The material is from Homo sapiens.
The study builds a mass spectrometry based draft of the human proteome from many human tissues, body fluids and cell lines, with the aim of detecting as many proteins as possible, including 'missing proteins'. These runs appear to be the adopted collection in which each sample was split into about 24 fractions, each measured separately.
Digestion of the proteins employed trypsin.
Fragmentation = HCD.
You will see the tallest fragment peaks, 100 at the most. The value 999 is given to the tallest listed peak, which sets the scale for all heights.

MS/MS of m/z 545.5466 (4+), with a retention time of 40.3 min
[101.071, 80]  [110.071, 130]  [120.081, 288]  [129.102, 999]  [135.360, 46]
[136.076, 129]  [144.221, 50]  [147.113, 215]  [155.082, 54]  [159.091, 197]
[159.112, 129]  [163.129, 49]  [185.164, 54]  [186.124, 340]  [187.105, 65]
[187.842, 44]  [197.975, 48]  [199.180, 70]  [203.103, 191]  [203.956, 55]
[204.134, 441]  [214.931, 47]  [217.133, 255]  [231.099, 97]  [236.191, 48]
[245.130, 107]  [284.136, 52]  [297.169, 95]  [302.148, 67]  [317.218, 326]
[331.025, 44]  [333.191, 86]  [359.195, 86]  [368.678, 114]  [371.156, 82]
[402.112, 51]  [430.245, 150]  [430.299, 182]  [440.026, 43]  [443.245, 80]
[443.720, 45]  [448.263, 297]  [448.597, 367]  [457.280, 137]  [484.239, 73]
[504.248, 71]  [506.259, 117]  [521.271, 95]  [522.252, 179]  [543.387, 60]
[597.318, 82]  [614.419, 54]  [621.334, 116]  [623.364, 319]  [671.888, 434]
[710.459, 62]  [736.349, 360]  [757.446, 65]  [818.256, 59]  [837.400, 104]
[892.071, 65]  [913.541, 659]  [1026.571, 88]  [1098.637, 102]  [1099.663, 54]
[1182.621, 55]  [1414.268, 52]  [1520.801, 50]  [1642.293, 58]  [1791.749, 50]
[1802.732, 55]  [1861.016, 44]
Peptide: TEKYVDTPFGKPSDALILGK, 99%
Modified residues: none
Monoisotopic mass: 2178.1572 Da
Mass error: +0.0 ppm
Explained intensity: 77%
Backbone bonds with an ion: 16 of 19
Fragment assignments: 129.102 -> y1-18, 913.541 -> y9, 204.134 -> y2, 671.888 -> y13^2, 448.597 -> y13^3 isotope, 736.349 -> b6, 186.124 -> y2-18, 317.218 -> y3, 623.364 -> y12^2, 448.263 -> y13^3, 120.081 -> F immonium, 217.133 -> internal PF-28, 147.113 -> y1, 203.103 -> a2, 430.299 -> y4, 522.252 -> b4, 430.245 -> internal PFGK, 457.280 -> y9^2, 136.076 -> Y immonium, 159.112 -> y3^2, 506.259 -> internal KYVD, 621.334 -> b5, 368.678 -> b6^2, 245.130 -> internal PF, 837.400 -> b7, 1098.637 -> y11, 231.099 -> b2, 333.191 -> internal FGK, 359.195 -> b3, 371.156 -> internal PSDA, 484.239 -> b13^3, 504.248 -> b4-18, 302.148 -> internal PFG, 187.105 -> y2-17, 543.387 -> y5, 614.419 -> y6